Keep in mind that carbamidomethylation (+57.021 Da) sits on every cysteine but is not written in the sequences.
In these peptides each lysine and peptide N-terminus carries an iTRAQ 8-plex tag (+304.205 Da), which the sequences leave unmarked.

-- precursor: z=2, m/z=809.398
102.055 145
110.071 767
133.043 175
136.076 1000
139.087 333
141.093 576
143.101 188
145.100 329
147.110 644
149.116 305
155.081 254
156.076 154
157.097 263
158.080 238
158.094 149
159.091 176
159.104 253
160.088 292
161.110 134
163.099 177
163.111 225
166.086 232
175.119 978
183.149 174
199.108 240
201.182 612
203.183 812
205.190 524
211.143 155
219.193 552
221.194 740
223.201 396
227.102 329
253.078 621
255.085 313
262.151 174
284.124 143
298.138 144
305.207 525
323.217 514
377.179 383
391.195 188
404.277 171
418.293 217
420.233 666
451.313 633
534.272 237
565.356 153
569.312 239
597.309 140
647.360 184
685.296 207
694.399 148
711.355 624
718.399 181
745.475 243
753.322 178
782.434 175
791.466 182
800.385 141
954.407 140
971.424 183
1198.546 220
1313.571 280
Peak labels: [(175.119, "y1 +R"), (377.179, "y3 +SD"), (753.322, "y7"), (971.424, "y9 +AF"), (1198.546, "y11 +NI"), (420.233, "b1 +D"), (534.272, "b2 +N"), (647.360, "b3 +I"), (718.399, "b4 +A"), (158.094, "y1-NH3"), (954.407, "y9-NH3"), (800.385, "p-H2O^2")]
Matches:
1) DNIAFFGGDSDR | 99%
Formula: C63[13C]7H104N19[15N]O24
Intensity explained: 17%
Bond coverage: 7 of 11
Source protein: Carboxylic ester hydrolase (C7M84_000682, A0A3R7MER8)
Position in protein: 199-210
Neutral mass: 1616.781 Da

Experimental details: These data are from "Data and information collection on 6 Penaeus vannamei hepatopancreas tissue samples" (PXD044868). The biological material was derived from Penaeus vannamei. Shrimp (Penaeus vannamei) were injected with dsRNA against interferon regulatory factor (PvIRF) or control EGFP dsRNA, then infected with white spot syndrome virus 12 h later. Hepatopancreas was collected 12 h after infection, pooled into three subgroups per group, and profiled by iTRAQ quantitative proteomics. Sample details: material: hepatopancreas; treatment: white spot syndrome virus infection; time: 12 h post infection. Protease: trypsin. The mass spectrometer used for acquisition was Q Exactive HF.